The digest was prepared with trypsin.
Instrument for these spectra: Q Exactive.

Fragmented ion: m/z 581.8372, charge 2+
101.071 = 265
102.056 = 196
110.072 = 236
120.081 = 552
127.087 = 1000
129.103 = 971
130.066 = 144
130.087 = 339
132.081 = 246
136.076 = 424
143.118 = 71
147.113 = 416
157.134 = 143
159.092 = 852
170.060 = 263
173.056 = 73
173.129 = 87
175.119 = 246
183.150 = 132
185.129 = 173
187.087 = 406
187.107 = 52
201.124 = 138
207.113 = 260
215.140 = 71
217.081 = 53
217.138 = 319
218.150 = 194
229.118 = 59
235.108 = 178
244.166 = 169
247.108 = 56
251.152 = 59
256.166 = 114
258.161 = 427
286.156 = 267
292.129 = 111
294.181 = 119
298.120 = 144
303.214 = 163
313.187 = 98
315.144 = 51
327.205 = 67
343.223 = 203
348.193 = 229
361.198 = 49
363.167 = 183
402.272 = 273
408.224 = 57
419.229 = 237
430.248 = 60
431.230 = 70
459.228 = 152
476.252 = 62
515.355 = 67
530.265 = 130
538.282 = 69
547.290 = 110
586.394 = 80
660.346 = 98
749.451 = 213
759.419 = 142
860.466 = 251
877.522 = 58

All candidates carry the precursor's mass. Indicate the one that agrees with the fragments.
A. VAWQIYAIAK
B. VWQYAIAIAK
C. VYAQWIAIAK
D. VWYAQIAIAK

B; VWQYAIAIAK. The b and y ions that match come to 3 for A, 8 for B, 4 for C and 6 for D.

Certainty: 99%
Annotated peaks:
* 101.071 = imm(Q)
* 129.103 = y1-H2O
* 130.087 = y1-NH3
* 136.076 = imm(Y)
* 147.113 = y1
* 159.092 = imm(W)
* 201.124 = y2-NH3
* 218.150 = y2
* 256.166 = internal-AIA
* 258.161 = a2
* 286.156 = b2
* 348.193 = internal-YAI
* 363.167 = internal-QYA
* 402.272 = y4
* 419.229 = internal-YAIA
* 476.252 = internal-QYAI
* 515.355 = y5
* 586.394 = y6
* 749.451 = y7
* 877.522 = y8